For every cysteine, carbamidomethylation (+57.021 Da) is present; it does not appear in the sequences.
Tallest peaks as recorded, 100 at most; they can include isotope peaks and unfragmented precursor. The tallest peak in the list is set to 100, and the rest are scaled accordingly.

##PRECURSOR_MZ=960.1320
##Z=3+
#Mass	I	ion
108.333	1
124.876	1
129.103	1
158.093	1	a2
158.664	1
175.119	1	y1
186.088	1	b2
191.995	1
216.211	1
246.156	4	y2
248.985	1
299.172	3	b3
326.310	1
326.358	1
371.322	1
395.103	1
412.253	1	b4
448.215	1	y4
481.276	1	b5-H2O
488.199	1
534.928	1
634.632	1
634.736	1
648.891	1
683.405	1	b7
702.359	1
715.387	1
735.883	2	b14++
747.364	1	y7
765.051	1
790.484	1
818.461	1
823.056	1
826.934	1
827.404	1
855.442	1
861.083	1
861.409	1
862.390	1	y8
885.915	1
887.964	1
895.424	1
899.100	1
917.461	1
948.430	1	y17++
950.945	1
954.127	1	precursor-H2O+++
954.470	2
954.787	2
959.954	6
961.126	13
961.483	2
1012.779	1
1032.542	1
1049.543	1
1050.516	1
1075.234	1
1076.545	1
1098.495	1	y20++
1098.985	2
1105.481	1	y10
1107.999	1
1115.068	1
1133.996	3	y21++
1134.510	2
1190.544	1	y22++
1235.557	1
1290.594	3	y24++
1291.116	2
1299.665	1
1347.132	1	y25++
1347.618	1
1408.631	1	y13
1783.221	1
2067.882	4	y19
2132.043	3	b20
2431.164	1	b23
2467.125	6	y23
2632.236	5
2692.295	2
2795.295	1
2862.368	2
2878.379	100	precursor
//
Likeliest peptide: NALLSLAKGDRSEDFGVNEDLADSDAR (90%)
PTMs: none
Molecular formula: C119H192N36O47
Monoisotopic mass: 2877.3741 Da
Precursor mass error: +0.0 ppm
Share of listed intensity explained: 72%
Bond coverage: 15 of 26
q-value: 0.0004
From protein: Annexin A1 (ANXA1, P04083)
Residues: 178-204
Protein's organism: Homo sapiens

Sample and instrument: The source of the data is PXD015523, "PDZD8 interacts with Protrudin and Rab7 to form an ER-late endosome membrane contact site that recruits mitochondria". The origin of the sample is Homo sapiens. Recorded for this sample: strain: HCT116; material: cells; treatment: DSP crosslinking; extract: immunoprecipitation, on-bead tryptic digest. Digestion: trypsin. Data were collected on Q Exactive Plus. The software merged each recognised isotope cluster into one peak at charge 1.